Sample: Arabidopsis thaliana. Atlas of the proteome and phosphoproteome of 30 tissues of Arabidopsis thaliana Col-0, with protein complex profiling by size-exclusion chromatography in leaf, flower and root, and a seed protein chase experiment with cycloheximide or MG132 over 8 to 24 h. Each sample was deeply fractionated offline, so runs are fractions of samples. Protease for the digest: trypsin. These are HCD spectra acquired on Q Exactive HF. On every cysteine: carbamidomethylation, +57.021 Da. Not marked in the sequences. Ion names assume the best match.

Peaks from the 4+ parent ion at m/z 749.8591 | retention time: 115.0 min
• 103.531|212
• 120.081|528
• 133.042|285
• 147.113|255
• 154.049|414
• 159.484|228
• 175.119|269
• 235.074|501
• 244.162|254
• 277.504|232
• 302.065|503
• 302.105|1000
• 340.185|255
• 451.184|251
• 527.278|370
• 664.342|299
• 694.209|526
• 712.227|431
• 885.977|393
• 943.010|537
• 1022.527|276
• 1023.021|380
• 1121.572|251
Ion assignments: [(147.11, "y1+ +K"), (244.16, "y2+ +P"), (527.28, "y5+ +PDA"), (664.34, "y6+ +H"), (885.98, "y16++"), (1022.53, "y18++ +CL"), (235.07, "b2+ +SM[Oxidation]"), (712.23, "b7+"), (694.21, "b7-H2O+"), (133.04, "Imm-C(cam)"), (1023.02, "y18++ iso1")]
First choice: SM[Oxidation]M[Oxidation]DGGTIQCLTSILHVIDLDHPDAPK
Reliability: probable, 90%
Modified residues: oxidation on M2 and oxidation on M3; Calculated monoisotopic mass: 2995.4089 Da; Error: -0.5 ppm; Matched intensity: 46%; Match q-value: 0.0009; Order not shown by the fragments: S1-M2, M3-T7, I8-Q9, C10-L11, T12-D21, P23-A25